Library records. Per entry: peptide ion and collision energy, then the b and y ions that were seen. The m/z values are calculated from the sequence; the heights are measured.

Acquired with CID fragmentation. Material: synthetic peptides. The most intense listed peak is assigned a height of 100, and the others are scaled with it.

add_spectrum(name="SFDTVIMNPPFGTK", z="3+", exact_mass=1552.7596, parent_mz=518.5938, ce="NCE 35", data=[
    (147.113, 1, "y1"),
    (235.108, 34, "b2"),
    (248.160, 1, "y2"),
    (275.155, 1, "y5++"),
    (305.182, 3, "y3"),
    (323.682, 25, "y6++"),
    (350.135, 8, "b3"),
    (380.703, 20, "y7++"),
    (446.223, 20, "y8++"),
    (451.182, 9, "b4"),
    (452.250, 4, "y4"),
    (502.765, 18, "y9++"),
    (549.303, 8, "y5"),
    (550.251, 36, "b5"),
    (552.299, 5, "y10++"),
    (602.823, 9, "y11++"),
    (646.356, 73, "y6"),
    (660.337, 100, "y12++"),
    (663.335, 71, "b6"),
    (733.871, 3, "y13++"),
    (760.399, 29, "y7"),
    (794.375, 20, "b7"),
    (891.439, 13, "y8"),
    (908.418, 13, "b8"),
    (1004.523, 1, "y9"),
    (1005.471, 1, "b9"),
    (1102.524, 1, "b10")
])

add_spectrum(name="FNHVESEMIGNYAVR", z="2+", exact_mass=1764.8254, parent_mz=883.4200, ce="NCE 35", data=[
    (262.119, 1, "b2"),
    (274.187, 2, "y2"),
    (345.224, 5, "y3"),
    (399.178, 20, "b3"),
    (422.185, 1, "b7++"),
    (462.242, 1, "y8++"),
    (498.246, 17, "b4"),
    (508.288, 11, "y4"),
    (526.763, 1, "y9++"),
    (544.247, 4, "b9++"),
    (570.279, 1, "y10++"),
    (622.331, 12, "y5"),
    (627.289, 19, "b5"),
    (679.352, 77, "y6"),
    (684.335, 2, "y12++"),
    (711.311, 1, "b12++"),
    (714.321, 9, "b6"),
    (746.830, 2, "b13++"),
    (752.864, 100, "y13++"),
    (792.436, 36, "y7"),
    (796.364, 2, "b14++"),
    (809.886, 9, "y14++"),
    (843.363, 19, "b7"),
    (923.477, 30, "y8"),
    (974.404, 24, "b8"),
    (1052.519, 22, "y9"),
    (1087.488, 47, "b9"),
    (1139.551, 52, "y10"),
    (1144.509, 8, "b10"),
    (1258.552, 8, "b11"),
    (1268.594, 92, "y11"),
    (1367.662, 32, "y12"),
    (1421.615, 9, "b12"),
    (1492.653, 3, "b13"),
    (1504.721, 3, "y13"),
    (1591.721, 11, "b14"),
    (1618.764, 1, "y14")
])

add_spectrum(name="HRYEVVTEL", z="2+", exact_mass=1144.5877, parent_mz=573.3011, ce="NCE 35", data=[
    (261.145, 6, "y2"),
    (293.640, 1, "b4++"),
    (294.167, 4, "b2"),
    (343.174, 3, "b5++"),
    (362.192, 13, "y3"),
    (392.709, 9, "b6++"),
    (443.233, 24, "b7++"),
    (457.231, 2, "b3"),
    (461.261, 7, "y4"),
    (504.772, 1, "y8++"),
    (507.754, 100, "b8++"),
    (560.329, 3, "y5"),
    (586.273, 6, "b4"),
    (685.342, 18, "b5"),
    (689.372, 1, "y6"),
    (784.410, 56, "b6"),
    (852.435, 2, "y7"),
    (885.458, 24, "b7"),
    (1008.536, 1, "y8"),
    (1014.500, 4, "b8")
])